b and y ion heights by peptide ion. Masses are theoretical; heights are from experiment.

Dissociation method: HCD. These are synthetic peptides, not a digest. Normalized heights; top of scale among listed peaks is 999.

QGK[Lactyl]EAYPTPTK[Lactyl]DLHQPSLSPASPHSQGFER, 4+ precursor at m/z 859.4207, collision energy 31
Mz 896.112 Int 999 [y24^3+]
Mz 723.342 Int 970 [y6]
Mz 798.892 Int 837 [y15^2+]
Mz 386.203 Int 772 [b3]
Mz 855.920 Int 685 [b14^2+]
Mz 175.119 Int 678 [y1]
Mz 606.791 Int 669 [y11^2+]
Mz 830.079 Int 648 [y22^3+]
Mz 1212.576 Int 617 [y11]
Mz 650.307 Int 603 [y12^2+]
Mz 586.283 Int 438 [b5]
Mz 479.230 Int 437 [y8^2+]
Mz 957.454 Int 433 [y8]
Mz 1244.614 Int 389 [y22^2+]
Mz 1044.486 Int 355 [y9]
Mz 1044.500 Int 355 [b9]
Mz 1412.692 Int 334 [y13]
Mz 186.087 Int 316 [b2]
Mz 508.251 Int 292 [y4]
Mz 226.119 Int 264 [y3^2+]
Mz 976.477 Int 260 [b26^3+]
Mz 1145.547 Int 244 [b10]
Mz 1145.564 Int 244 [y20^2+]
Mz 1115.523 Int 200 [y10]
Mz 1295.138 Int 155 [y23^2+]
Mz 987.993 Int 143 [y18^2+]
Mz 515.246 Int 132 [b4]
Mz 749.346 Int 109 [b6]
Mz 636.310 Int 106 [y5]
Mz 1596.776 Int 75 [y15]
Mz 621.303 Int 69 [y17^3+]
Mz 1343.665 Int 64 [y24^2+]
Mz 697.340 Int 62 [y19^3+]
Mz 362.175 Int 59 [y6^2+]
Mz 1045.506 Int 57 [y19^2+]
Mz 1573.774 Int 54 [b13]
Mz 304.162 Int 48 [y2]
Mz 522.747 Int 30 [y9^2+]
Mz 522.753 Int 30 [b9^2+]
Mz 1044.507 Int 21 [b28^3+]
Mz 931.451 Int 21 [y17^2+]

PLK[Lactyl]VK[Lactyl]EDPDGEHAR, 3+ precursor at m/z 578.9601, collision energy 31
Mz 391.183 Int 999 [y7^2+]
Mz 175.119 Int 829 [y1]
Mz 569.279 Int 765 [y5]
Mz 781.359 Int 640 [y7]
Mz 411.260 Int 598 [b3]
Mz 510.329 Int 392 [b4]
Mz 285.143 Int 292 [y5^2+]
Mz 954.514 Int 209 [b7]
Mz 684.306 Int 206 [y6]
Mz 710.445 Int 191 [b5]
Mz 383.215 Int 165 [y3]
Mz 1025.428 Int 153 [y9]
Mz 355.726 Int 146 [b5^2+]
Mz 613.276 Int 128 [y10^2+]
Mz 526.287 Int 123 [b8^2+]
Mz 839.487 Int 117 [b6]
Mz 896.386 Int 89 [y8]
Mz 246.156 Int 76 [y2]
Mz 762.868 Int 67 [y12^2+]
Mz 1225.544 Int 46 [y10]
Mz 612.311 Int 37 [b10^2+]
Mz 192.111 Int 35 [y3^2+]
Mz 745.362 Int 35 [b12^2+]
Mz 662.810 Int 34 [y11^2+]
Mz 1166.594 Int 32 [b9]

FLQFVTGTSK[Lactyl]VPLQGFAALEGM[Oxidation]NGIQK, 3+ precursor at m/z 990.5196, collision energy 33
Mz 763.377 Int 999 [y7]
Mz 1076.541 Int 712 [y10]
Mz 892.419 Int 711 [y8]
Mz 1005.503 Int 645 [y9]
Mz 389.218 Int 631 [b3]
Mz 1147.578 Int 600 [y11]
Mz 1351.667 Int 429 [y13]
Mz 1689.863 Int 406 [y16]
Mz 261.160 Int 341 [b2]
Mz 147.113 Int 330 [y1]
Mz 275.171 Int 304 [y2]
Mz 1280.688 Int 287 [b11]
Mz 536.287 Int 277 [b4]
Mz 635.355 Int 271 [b5]
Mz 1294.646 Int 262 [y12]
Mz 736.403 Int 260 [b6]
Mz 845.435 Int 259 [y16^2+]
Mz 559.320 Int 192 [y5]
Mz 793.424 Int 188 [b7]
Mz 445.277 Int 175 [y4]
Mz 894.472 Int 140 [b8]
Mz 676.337 Int 129 [y13^2+]
Mz 706.355 Int 108 [y6]
Mz 1181.620 Int 101 [b10]
Mz 1479.726 Int 89 [y14]
Mz 388.255 Int 83 [y3]
Mz 981.504 Int 80 [b9]
Mz 745.916 Int 63 [b13^2+]

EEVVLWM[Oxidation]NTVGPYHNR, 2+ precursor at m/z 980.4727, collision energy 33
Mz 743.358 Int 999 [y6]
Mz 259.092 Int 928 [b2]
Mz 358.161 Int 871 [b3]
Mz 1057.517 Int 534 [y9]
Mz 175.119 Int 452 [y1]
Mz 842.427 Int 415 [y7]
Mz 686.337 Int 326 [y5]
Mz 457.229 Int 318 [b4]
Mz 1390.632 Int 306 [y11]
Mz 1204.553 Int 305 [y10]
Mz 943.474 Int 245 [y8]
Mz 426.221 Int 243 [y3]
Mz 289.162 Int 230 [y2]
Mz 1503.716 Int 203 [y12]
Mz 695.820 Int 91 [y11^2+]
Mz 570.313 Int 56 [b5]
Mz 1602.785 Int 55 [y13]
Mz 801.896 Int 48 [y13^2+]
Mz 893.417 Int 46 [b15^2+]
Mz 756.393 Int 45 [b6]
Mz 602.780 Int 34 [y10^2+]

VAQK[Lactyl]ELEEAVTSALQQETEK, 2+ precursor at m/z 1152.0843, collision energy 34
Mz 1134.564 Int 999 [y10]
Mz 771.406 Int 640 [b14^2+]
Mz 762.363 Int 534 [y6]
Mz 1304.669 Int 531 [y12]
Mz 1033.516 Int 520 [y9]
Mz 506.246 Int 518 [y4]
Mz 875.447 Int 474 [y7]
Mz 628.330 Int 468 [b5]
Mz 946.484 Int 408 [y8]
Mz 499.287 Int 386 [b4]
Mz 1541.806 Int 335 [b14]
Mz 171.113 Int 305 [b2]
Mz 634.304 Int 298 [y5]
Mz 377.203 Int 293 [y3]
Mz 1233.632 Int 273 [y11]
Mz 299.171 Int 253 [b3]
Mz 147.113 Int 206 [y1]

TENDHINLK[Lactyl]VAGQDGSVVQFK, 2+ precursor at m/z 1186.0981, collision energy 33
Mz 597.226 Int 999 [b5]
Mz 1137.553 Int 761 [b9]
Mz 710.310 Int 634 [b6]
Mz 1236.622 Int 564 [b10]
Mz 764.430 Int 546 [y7]
Mz 937.437 Int 512 [b8]
Mz 1135.574 Int 508 [y11]
Mz 294.181 Int 494 [y2]
Mz 422.240 Int 454 [y3]
Mz 521.308 Int 429 [y4]
Mz 1064.537 Int 402 [y10]
Mz 824.353 Int 382 [b7]
Mz 1307.659 Int 367 [b11]
Mz 1661.886 Int 318 [y15]
Mz 1434.759 Int 260 [y13]
Mz 147.113 Int 257 [y1]
Mz 1234.643 Int 250 [y12]
Mz 879.457 Int 186 [y8]
Mz 618.815 Int 124 [b10^2+]
Mz 1364.680 Int 117 [b12]
Mz 956.518 Int 109 [y17^2+]
Mz 975.482 Int 97 [b18^2+]

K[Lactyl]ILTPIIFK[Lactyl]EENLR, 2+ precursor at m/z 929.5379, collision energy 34
Mz 1330.737 Int 999 [y10]
Mz 1544.868 Int 383 [y12]
Mz 314.207 Int 347 [b2]
Mz 1431.784 Int 218 [y11]
Mz 1007.516 Int 192 [y7]
Mz 1120.600 Int 189 [y8]
Mz 427.292 Int 176 [b3]
Mz 175.119 Int 94 [y1]
Mz 860.447 Int 81 [y6]
Mz 1233.684 Int 60 [y9]
Mz 528.339 Int 52 [b4]
Mz 531.289 Int 52 [y4]
Mz 660.331 Int 44 [y5]
Mz 402.246 Int 36 [y3]
Mz 665.872 Int 31 [y10^2+]
Mz 1657.952 Int 18 [y13]
Mz 288.203 Int 18 [y2]

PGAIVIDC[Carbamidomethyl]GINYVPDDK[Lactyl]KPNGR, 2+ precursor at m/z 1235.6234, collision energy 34
Mz 1098.554 Int 999 [y9]
Mz 339.203 Int 835 [b4]
Mz 226.119 Int 781 [b3]
Mz 438.271 Int 568 [b5]
Mz 771.447 Int 562 [y6]
Mz 443.236 Int 530 [y4]
Mz 886.474 Int 356 [y7]
Mz 1474.729 Int 248 [y12]
Mz 1197.622 Int 215 [y10]
Mz 155.081 Int 177 [b2]
Mz 175.119 Int 160 [y1]
Mz 666.382 Int 141 [b7]
Mz 571.331 Int 110 [y5]
Mz 1360.686 Int 107 [y11]
Mz 551.355 Int 100 [b6]
Mz 1644.834 Int 71 [y14]
Mz 1001.501 Int 57 [y8]

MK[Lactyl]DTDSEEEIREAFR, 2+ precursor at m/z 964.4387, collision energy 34
Mz 633.310 Int 999 [y10^2+]
Mz 741.347 Int 624 [y12^2+]
Mz 175.119 Int 412 [y1]
Mz 332.164 Int 201 [b2]
Mz 393.224 Int 167 [y3]
Mz 447.191 Int 144 [b3]
Mz 522.267 Int 118 [y4]
Mz 798.860 Int 113 [y13^2+]
Mz 525.272 Int 101 [y8^2+]
Mz 460.751 Int 74 [y7^2+]
Mz 898.919 Int 70 [y14^2+]
Mz 791.452 Int 68 [y6]
Mz 1535.653 Int 60 [b12]
Mz 663.265 Int 59 [b5]
Mz 690.823 Int 58 [y11^2+]
Mz 1753.759 Int 57 [b14]
Mz 322.187 Int 54 [y2]
Mz 678.368 Int 35 [y5]
Mz 548.238 Int 32 [b4]
Mz 1049.537 Int 30 [y8]
Mz 1178.580 Int 28 [y9]
Mz 879.340 Int 26 [b7]
Mz 1596.714 Int 26 [y13]

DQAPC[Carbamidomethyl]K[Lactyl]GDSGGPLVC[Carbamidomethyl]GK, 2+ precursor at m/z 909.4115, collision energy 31
Mz 244.093 Int 999 [b2]
Mz 204.134 Int 238 [y2]
Mz 315.130 Int 169 [b3]
Mz 147.113 Int 106 [y1]
Mz 730.392 Int 91 [y7]
Mz 787.413 Int 85 [y8]
Mz 752.350 Int 21 [y14^2+]
Mz 1046.494 Int 21 [y11]
Mz 412.183 Int 15 [b4]
Mz 874.445 Int 13 [y9]
Mz 623.808 Int 13 [y12^2+]
Mz 1145.453 Int 13 [b11]

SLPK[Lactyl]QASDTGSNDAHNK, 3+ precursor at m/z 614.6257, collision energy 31
Mz 584.279 Int 999 [y5]
Mz 298.176 Int 598 [b3]
Mz 201.123 Int 578 [b2]
Mz 147.113 Int 350 [y1]
Mz 261.156 Int 335 [y2]
Mz 842.375 Int 283 [y8]
Mz 398.215 Int 247 [y3]
Mz 821.377 Int 240 [y15^2+]
Mz 943.423 Int 237 [y9]
Mz 785.354 Int 200 [y7]
Mz 393.180 Int 131 [y7^2+]
Mz 698.322 Int 107 [y6]
Mz 772.850 Int 98 [y14^2+]
Mz 1145.482 Int 83 [y11]
Mz 472.215 Int 82 [y9^2+]
Mz 349.664 Int 58 [y6^2+]
Mz 672.792 Int 54 [y13^2+]
Mz 791.361 Int 50 [b15^2+]
Mz 608.763 Int 40 [y12^2+]
Mz 1216.519 Int 40 [y12]
Mz 131.081 Int 39 [y2^2+]
Mz 1058.450 Int 36 [y10]
Mz 235.130 Int 35 [y4^2+]
Mz 899.447 Int 26 [b8]
Mz 292.643 Int 24 [y5^2+]
Mz 877.919 Int 24 [y16^2+]
Mz 199.611 Int 20 [y3^2+]
Mz 500.751 Int 12 [b9^2+]
Mz 421.691 Int 10 [y8^2+]
Mz 697.388 Int 9 [b6]

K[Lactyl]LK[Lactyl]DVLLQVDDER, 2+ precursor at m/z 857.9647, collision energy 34
Mz 1401.722 Int 999 [y11]
Mz 1201.606 Int 955 [y10]
Mz 987.511 Int 807 [y8]
Mz 874.427 Int 736 [y7]
Mz 304.162 Int 691 [y2]
Mz 1086.579 Int 563 [y9]
Mz 514.324 Int 455 [b3]
Mz 761.342 Int 390 [y6]
Mz 314.207 Int 359 [b2]
Mz 419.188 Int 292 [y3]
Mz 629.350 Int 287 [b4]
Mz 633.284 Int 215 [y5]
Mz 175.119 Int 214 [y1]
Mz 1514.806 Int 213 [y12]
Mz 534.215 Int 162 [y4]
Mz 728.419 Int 110 [b5]
Mz 841.503 Int 61 [b6]

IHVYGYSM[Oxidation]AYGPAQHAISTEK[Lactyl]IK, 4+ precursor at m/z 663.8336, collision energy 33
Mz 726.396 Int 999 [y13^2+]
Mz 147.113 Int 867 [y1]
Mz 697.886 Int 567 [y12^2+]
Mz 843.446 Int 523 [y15^2+]
Mz 807.928 Int 414 [y14^2+]
Mz 777.435 Int 364 [y6]
Mz 733.367 Int 361 [b6]
Mz 890.519 Int 343 [y7]
Mz 251.150 Int 328 [b2]
Mz 961.556 Int 251 [y8]
Mz 260.197 Int 211 [y2]

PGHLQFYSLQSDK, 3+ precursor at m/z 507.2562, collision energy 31
Mz 677.346 Int 999 [y6]
Mz 267.145 Int 556 [b5^2+]
Mz 680.352 Int 555 [b6]
Mz 147.113 Int 506 [y1]
Mz 533.283 Int 494 [b5]
Mz 349.172 Int 458 [y3]
Mz 590.314 Int 373 [y5]
Mz 292.140 Int 369 [b3]
Mz 840.410 Int 363 [y7]
Mz 405.224 Int 335 [b4]
Mz 477.230 Int 319 [y4]
Mz 987.478 Int 191 [y8]
Mz 340.679 Int 89 [b6^2+]
Mz 930.447 Int 88 [b8]
Mz 175.090 Int 71 [y3^2+]
Mz 843.415 Int 53 [b7]
Mz 239.119 Int 41 [y4^2+]
Mz 522.269 Int 40 [b9^2+]
Mz 203.116 Int 39 [b4^2+]
Mz 155.081 Int 35 [b2]
Mz 420.709 Int 30 [y7^2+]
Mz 295.661 Int 22 [y5^2+]
Mz 711.854 Int 19 [y12^2+]
Mz 465.727 Int 18 [b8^2+]
Mz 629.814 Int 15 [b11^2+]
Mz 1043.531 Int 13 [b9]
Mz 1228.621 Int 11 [y10]
Mz 683.344 Int 8 [y11^2+]
Mz 146.574 Int 6 [b3^2+]
Mz 1115.537 Int 3 [y9]
Mz 687.328 Int 2 [b12^2+]